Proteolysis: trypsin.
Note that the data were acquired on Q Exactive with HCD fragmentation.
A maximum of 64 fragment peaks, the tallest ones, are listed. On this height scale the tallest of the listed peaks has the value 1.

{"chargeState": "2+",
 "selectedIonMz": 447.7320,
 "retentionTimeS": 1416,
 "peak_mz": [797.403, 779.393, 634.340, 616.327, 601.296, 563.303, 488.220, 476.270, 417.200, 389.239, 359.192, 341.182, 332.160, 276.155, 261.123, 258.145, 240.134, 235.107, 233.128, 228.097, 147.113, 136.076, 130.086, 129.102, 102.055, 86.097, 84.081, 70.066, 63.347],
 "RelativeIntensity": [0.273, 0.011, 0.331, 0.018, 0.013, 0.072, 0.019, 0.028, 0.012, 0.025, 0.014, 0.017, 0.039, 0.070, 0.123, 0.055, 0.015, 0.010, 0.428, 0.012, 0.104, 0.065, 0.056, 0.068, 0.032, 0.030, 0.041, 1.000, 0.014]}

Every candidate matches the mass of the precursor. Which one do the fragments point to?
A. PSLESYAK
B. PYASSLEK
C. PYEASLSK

The answer is B.

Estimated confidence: high
Annotated peaks: 147.113 y1, 276.155 y2, 389.239 y3, 476.270 y4, 563.303 y5, 634.340 y6, 797.403 y7, 261.123 b2, 332.160 b3, 129.102 y1-18, 130.086 y1-17, 258.145 y2-18, 616.327 y6-18, 779.393 y7-18, 601.296 b6-18, 233.128 a2, 235.107 int(YA), 359.192 int(ASSL), 417.200 int(SSLE), 70.066 Imm-P, 84.081 Imm-K-17, 86.097 Imm-L/I, 102.055 Imm-E, 136.076 Imm-Y